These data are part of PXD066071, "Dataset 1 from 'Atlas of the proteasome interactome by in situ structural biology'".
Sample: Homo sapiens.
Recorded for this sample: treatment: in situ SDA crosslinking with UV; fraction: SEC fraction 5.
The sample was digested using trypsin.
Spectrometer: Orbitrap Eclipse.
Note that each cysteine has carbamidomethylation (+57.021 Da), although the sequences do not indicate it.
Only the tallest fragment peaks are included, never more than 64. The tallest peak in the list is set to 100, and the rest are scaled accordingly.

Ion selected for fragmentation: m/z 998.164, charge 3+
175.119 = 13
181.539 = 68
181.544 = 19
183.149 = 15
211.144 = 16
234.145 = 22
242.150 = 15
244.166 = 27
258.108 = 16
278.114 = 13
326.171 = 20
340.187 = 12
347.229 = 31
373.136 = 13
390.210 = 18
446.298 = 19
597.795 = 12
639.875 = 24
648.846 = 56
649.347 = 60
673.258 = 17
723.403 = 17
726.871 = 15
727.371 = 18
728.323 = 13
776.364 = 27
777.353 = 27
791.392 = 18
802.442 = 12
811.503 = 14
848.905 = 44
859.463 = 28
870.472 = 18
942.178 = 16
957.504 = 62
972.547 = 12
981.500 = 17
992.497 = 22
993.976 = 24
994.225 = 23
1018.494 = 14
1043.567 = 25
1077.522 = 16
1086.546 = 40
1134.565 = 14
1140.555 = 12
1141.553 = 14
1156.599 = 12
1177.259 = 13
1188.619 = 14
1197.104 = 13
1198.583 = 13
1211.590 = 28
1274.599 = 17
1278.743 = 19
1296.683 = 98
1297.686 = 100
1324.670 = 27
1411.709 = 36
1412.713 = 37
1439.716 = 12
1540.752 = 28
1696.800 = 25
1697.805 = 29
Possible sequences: {"ETLQEGPKQEALQEDPLESFNYVLSK": "99%"}
PTMs: none
Chemical formula: C132H206N32O47
Share of listed intensity explained: 64%
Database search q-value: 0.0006
Species: Homo sapiens
Neutral mass: 2991.470 Da
Peak assignments:
m/z 183.149: PL-CO internal
m/z 211.144: PL internal
m/z 234.145: y2
m/z 242.150: LQ internal
m/z 258.108: QE internal
m/z 278.114: NY internal
m/z 326.171: b3-H2O
m/z 340.187: PLE internal
m/z 347.229: y3
m/z 373.136: QED internal
m/z 446.298: y4
m/z 648.846: y11++
m/z 649.347: y11++ isotope
m/z 723.403: y6
m/z 726.871: b13++
m/z 727.371: b13++ isotope
m/z 791.392: b14++
m/z 848.905: b15++
m/z 870.472: y7
m/z 957.504: y8
m/z 992.497: prec-NH3+++
m/z 1018.494: b18++
m/z 1086.546: y9
m/z 1140.555: b10
m/z 1141.553: b10 isotope
m/z 1211.590: b11
m/z 1296.683: y11
m/z 1297.686: y11 isotope
m/z 1324.670: b12
m/z 1411.709: y12
m/z 1412.713: y12 isotope
m/z 1540.752: y13
m/z 1696.800: b15
m/z 1697.805: b15 isotope